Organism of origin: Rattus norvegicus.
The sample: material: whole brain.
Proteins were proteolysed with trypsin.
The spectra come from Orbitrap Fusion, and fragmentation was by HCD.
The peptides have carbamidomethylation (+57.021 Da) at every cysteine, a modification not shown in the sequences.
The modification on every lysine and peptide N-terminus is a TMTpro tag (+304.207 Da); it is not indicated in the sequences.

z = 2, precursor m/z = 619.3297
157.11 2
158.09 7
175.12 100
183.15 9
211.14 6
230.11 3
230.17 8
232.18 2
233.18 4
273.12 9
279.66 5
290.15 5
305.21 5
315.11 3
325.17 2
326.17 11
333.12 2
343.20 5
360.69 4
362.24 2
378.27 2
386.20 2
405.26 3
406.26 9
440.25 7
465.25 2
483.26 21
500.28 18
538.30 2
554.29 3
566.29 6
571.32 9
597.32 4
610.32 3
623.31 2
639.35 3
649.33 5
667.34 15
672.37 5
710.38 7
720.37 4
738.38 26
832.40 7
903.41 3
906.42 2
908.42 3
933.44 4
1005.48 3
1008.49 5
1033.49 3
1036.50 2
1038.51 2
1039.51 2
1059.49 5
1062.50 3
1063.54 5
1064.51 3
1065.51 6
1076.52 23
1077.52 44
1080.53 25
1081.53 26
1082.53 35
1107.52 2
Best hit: TCTAPLDR
Est. probability: 0.99
Mods: only the fixed ones
Chemical formula: C45[13C]7H89N13[15N]2O17S
Calculated monoisotopic mass: 1236.6457 Da
Mass error: -0.7 ppm
Matched intensity: 55%
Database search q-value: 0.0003
Precursor neutral mass: 1236.645 Da
Ion assignments: 157.11 y1-H2O | 158.09 y1-NH3 | 175.12 y1 | 183.15 int. PL-CO | 211.14 int. PL | 273.12 y2-NH3 | 290.15 y2 | 305.21 tag ion | 315.11 int. CTA-H2O | 326.17 int. PLD | 333.12 int. CTA | 378.27 a1 | 386.20 y3-NH3 | 406.26 b1 | 483.26 y4-NH3 | 500.28 y4 | 538.30 a2 | 554.29 y5-NH3 | 566.29 b2 | 571.32 y5 | 610.32 parent-H2O²⁺ | 639.35 a3 | 649.33 b3-H2O | 667.34 b3 | 672.37 y6 | 710.38 a4 | 720.37 b4-H2O | 738.38 b4 | 832.40 y7 | 1063.54 b7